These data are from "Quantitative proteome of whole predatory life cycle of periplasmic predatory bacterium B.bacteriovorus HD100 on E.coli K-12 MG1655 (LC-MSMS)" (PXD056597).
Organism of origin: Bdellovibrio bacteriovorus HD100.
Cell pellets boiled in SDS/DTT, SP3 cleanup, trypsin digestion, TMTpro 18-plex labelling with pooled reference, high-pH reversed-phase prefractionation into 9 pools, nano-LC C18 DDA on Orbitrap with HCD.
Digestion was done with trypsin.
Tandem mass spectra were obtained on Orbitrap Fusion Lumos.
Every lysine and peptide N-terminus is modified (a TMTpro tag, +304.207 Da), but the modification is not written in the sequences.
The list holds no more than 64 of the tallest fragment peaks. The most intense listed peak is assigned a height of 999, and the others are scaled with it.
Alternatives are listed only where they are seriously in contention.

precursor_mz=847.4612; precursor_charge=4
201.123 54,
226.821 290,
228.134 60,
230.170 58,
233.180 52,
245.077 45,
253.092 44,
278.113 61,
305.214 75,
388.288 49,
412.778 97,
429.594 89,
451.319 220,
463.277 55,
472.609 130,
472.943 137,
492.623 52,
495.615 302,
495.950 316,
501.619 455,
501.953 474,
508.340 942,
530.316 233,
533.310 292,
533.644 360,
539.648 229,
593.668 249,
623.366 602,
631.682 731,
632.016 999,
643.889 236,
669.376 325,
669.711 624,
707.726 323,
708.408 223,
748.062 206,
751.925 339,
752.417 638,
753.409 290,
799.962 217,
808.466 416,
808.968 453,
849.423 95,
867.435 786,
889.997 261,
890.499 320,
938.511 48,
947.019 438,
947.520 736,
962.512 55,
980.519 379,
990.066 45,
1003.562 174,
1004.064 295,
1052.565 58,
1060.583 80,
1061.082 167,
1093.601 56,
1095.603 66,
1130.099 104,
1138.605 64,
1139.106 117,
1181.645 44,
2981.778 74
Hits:
  SKPLHDESIYNLNSSLLDEDGK [0.99]
PTMs: only the fixed ones
Elemental formula: C130[13C]21H243N31[15N]6O49
Share of listed intensity explained: 74%
Cleavages seen: 15 of 21
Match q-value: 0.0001
Protein: Probable signale peptide (Bd2606, Q6MK10)
Neutral mass: 3385.816 Da
Residues whose order the peaks leave open: S1-K2, P3-D6, D18-E19
Peak annotations:
mz,ion
451.319,y1
508.340,y2
623.366,y3
867.435,y5
980.519,y6
1093.601,y7
412.778,b2++
643.889,b6++
429.594,b6+++
708.408,b7++
472.609,b7+++
751.925,b8++
501.619,b8+++
808.466,b9++
889.997,b10++
593.668,b10+++
947.019,b11++
631.682,b11+++
1003.562,b12++
669.376,b12+++
1060.583,b13++
849.423,y5-H2O
962.512,y6-H2O
938.511,b11-NH3++
1138.605,b15-H2O++
1139.106,b15-NH3++
201.123,int SI
228.134,int NL
245.077,int DE
253.092,int HD
278.113,int YN
305.214,tag ion
472.943,b7+++ iso1
501.953,b8+++ iso1
632.016,b11+++ iso1
669.711,b12+++ iso1
808.968,b9++ iso1
890.499,b10++ iso1
947.520,b11++ iso1
1004.064,b12++ iso1
1061.082,b13++ iso1